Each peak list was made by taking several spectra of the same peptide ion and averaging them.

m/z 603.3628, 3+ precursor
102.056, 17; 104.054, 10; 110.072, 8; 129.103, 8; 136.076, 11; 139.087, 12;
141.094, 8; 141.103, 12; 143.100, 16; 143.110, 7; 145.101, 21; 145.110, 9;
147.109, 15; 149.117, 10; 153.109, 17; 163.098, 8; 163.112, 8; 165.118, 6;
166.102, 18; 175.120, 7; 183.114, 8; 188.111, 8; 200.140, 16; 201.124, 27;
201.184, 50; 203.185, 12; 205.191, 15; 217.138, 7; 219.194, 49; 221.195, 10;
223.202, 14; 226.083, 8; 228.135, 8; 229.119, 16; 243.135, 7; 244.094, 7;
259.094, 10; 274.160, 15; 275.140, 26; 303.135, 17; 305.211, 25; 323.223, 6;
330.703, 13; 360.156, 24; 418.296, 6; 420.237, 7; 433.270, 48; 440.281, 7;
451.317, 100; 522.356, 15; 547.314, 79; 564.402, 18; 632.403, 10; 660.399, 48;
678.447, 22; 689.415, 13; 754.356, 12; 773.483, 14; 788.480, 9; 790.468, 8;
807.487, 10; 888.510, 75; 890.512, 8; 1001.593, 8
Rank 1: (itraq8)-QNLLDIENLK(itraq8), 99%
Modifications: an iTRAQ 8-plex tag on the N-terminus and an iTRAQ 8-plex tag on K10
Matched intensity: 42%
Ions assigned:
  102.056 imm. E
  305.211 cleaved tag
  433.270 b1
  451.317 y1
  547.314 b2
  564.402 y2
  632.403 a3
  660.399 b3
  678.447 y3
  773.483 b4
  790.468 y4-NH3
  807.487 y4
  888.510 b5
  1001.593 b6

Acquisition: Taxonomy: Escherichia coli. Spectra were acquired by HCD fragmentation.